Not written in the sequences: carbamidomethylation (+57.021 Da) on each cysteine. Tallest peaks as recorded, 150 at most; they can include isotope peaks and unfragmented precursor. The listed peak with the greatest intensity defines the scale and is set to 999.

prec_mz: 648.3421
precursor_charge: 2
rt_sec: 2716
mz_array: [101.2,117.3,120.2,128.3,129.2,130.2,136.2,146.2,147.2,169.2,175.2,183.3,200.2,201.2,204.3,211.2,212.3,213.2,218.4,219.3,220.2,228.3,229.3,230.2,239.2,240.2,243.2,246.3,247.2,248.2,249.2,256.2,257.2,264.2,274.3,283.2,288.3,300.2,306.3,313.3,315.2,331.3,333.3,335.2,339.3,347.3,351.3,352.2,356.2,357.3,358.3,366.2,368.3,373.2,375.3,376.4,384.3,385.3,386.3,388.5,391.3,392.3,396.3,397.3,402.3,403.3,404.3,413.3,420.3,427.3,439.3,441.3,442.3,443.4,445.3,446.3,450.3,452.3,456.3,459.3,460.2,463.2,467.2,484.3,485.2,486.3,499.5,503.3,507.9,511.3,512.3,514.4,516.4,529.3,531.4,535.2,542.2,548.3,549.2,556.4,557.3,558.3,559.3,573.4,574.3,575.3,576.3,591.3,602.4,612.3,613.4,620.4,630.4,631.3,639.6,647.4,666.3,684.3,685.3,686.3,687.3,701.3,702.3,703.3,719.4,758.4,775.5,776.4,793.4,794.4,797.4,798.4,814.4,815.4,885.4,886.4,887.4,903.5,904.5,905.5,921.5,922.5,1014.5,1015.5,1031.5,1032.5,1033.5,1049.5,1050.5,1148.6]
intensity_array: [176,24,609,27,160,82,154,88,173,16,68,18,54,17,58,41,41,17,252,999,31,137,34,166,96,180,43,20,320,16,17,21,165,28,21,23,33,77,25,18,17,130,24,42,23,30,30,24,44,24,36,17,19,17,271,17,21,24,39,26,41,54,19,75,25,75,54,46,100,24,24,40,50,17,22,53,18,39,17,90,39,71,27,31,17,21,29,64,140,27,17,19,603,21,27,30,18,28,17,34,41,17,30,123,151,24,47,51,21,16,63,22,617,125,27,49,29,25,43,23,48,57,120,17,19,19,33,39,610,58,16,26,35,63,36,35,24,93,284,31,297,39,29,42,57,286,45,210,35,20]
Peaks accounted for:
y1 147.2
y2 218.4
y3 331.3
y4 459.3
y5 573.4
y6 630.4
y7 793.4
y8 921.5
y9 1049.5
y10 1148.6
b2 247.2
b3 375.3
b4 503.3
b5 666.3
y1-H2O 129.2
y2-H2O 200.2
y4-H2O 441.3
y4-NH3 442.3
y5-NH3 556.4
y6-NH3 613.4
y7-NH3 776.4
y8-H2O 903.5
y8-NH3 904.5
y9-NH3 1032.5
b3-NH3 358.3
b4-NH3 486.3
a2 219.3
a3 347.3
imm Y 136.2
b3 isotope 376.4
y4-NH3 isotope 443.4
y6 isotope 631.3
y7 isotope 794.4
y8-NH3 isotope 905.5
y8 isotope 922.5
y9-NH3 isotope 1033.5
y9 isotope 1050.5
Best hit: FVQQYGNQLAK
Probability correct: 0.99
Other possibilities: -
PTMs: none
Chemical formula: C59H90N16O17
Calculated mass: 1294.6670 Da
Cleavages seen: 10 of 10
Precursor neutral mass: 1294.670 Da
Residues the ladder does not order: none

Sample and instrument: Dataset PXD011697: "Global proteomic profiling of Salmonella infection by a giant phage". Organism of origin: Salmonella phage SPN3US. Conditions of this sample: material: cells; medium: M9CA medium with glucose. Digest: trypsin. Instrument: Orbitrap Fusion Lumos. The fragment scans are low resolution (about ±0.5 m/z).